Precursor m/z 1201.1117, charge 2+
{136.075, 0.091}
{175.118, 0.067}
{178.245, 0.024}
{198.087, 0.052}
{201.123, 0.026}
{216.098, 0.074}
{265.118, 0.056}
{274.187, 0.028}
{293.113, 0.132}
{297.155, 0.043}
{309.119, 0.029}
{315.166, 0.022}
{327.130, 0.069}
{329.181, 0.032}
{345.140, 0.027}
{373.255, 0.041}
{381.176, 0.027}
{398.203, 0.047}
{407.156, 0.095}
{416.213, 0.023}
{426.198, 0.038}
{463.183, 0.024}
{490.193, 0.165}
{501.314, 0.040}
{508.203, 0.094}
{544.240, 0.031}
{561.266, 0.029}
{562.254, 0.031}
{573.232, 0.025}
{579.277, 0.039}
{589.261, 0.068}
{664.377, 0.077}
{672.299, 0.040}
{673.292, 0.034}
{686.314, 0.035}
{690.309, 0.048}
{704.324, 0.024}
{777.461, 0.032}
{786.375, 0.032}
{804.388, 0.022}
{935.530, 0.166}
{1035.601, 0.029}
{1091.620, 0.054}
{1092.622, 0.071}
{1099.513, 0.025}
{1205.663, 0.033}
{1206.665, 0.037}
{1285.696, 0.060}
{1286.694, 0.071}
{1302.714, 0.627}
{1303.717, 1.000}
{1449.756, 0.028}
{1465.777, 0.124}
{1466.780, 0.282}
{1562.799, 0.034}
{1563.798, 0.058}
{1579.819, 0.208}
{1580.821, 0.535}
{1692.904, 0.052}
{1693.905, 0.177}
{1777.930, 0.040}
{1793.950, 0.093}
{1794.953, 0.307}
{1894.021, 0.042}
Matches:
1. YENTVTINYPNGVGTIYQVVR picked at isotope +1 | probable
Formula: C108H166N28O34
Theoretical neutral mass: 2399.2121 Da
Intensity explained: 89%
Bond coverage: 17 of 20
Order not shown by the fragments: Y1-E2, G12-V13, G14-T15
Annotated peaks: 175.118: y1; 274.187: y2; 373.255: y3; 501.314: y4; 664.377: y5; 777.461: y6; 935.530: y8; 1091.620: y10; 1205.663: y11; 1302.714: y12; 1465.777: y13; 1579.819: y14; 1692.904: y15; 1793.950: y16; 293.113: b2; 407.156: b3; 508.203: b4; 1285.696: y12-NH3; 1562.799: y14-NH3; 490.193: b4-H2O; 589.261: b5-H2O; 690.309: b6-H2O; 265.118: a2; 198.087: internal-NT-H2O; 201.123: internal-TV; 216.098: internal-NT; 297.155: internal-NTV-H2O; 315.166: internal-NTV; 327.130: internal-ENT-H2O; 329.181: internal-TIN; 345.140: internal-ENT; 416.213: internal-NTVT; 136.075: immonium Y; 1092.622: y10 13C; 1206.665: y11 13C; 1286.694: y12-NH3 13C; 1303.717: y12 13C; 1466.780: y13 13C; 1563.798: y14-NH3 13C; 1580.821: y14 13C; 1693.905: y15 13C; 1794.953: y16 13C

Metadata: The origin of the sample is Prevotella intermedia ATCC 25611 = DSM 20706. Sample details: strain: ATCC 25611. Peptides were generated by digestion with trypsin. Note that the instrument was Orbitrap Fusion Lumos.